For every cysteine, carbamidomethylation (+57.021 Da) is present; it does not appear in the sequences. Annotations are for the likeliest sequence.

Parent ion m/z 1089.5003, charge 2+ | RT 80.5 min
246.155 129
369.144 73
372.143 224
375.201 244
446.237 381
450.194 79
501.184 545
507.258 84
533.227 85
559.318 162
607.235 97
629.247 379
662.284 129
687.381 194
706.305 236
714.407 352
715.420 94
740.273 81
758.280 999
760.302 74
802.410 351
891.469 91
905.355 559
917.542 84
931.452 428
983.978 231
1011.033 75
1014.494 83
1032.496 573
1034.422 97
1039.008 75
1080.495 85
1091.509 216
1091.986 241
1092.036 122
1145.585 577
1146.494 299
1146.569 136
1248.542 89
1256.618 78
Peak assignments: y5 (760.302); y9 (1146.494); b6 (607.235); b9 (931.452); b10 (1032.496); b11 (1145.585); b10-18 (1014.494); b12-18 (1256.618); prec-18(2+) (1080.495)
Proposed peptide: M(ox)SSSTPKPVTLEGSCHCQR, probability 90%
Molecular formula: C86H144N28O32S3
Matched intensity: 25%
Bonds covered: 5 of 18
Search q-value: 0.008
Protein match: CENP-V/GFA domain-containing protein (EDS130_LOCUS7971, A0A813X7S7)
Neutral mass: 2176.986 Da
Order not fixed by the main ion series: M1-P6, K7-V9, E12-S14, C15-R19

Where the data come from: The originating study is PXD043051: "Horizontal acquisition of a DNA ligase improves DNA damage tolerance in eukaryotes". Organism: Adineta vaga. Experimental condition: material: whole animal soluble protein extract. The sample was digested using trypsin. Which instrument? timsTOF Pro.